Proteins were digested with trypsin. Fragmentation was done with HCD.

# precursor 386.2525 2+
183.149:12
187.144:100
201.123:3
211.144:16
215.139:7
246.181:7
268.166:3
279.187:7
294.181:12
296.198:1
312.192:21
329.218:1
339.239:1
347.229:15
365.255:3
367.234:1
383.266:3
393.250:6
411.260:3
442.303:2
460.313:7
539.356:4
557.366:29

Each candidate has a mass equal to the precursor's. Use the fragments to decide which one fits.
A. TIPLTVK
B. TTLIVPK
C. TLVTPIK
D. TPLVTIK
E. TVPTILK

A fits best.

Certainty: confident
Labelled peaks:
a2: 187.144
y5: 557.366
b3: 312.192
internal IP: 211.144
y3: 347.229
b3-H2O: 294.181
internal IP-CO: 183.149
y4: 460.313
b2: 215.139
y5++: 279.187
y2: 246.181
y5-H2O: 539.356
internal PLTV: 411.260
internal TV: 201.123
y4-H2O: 442.303
y3-H2O: 329.218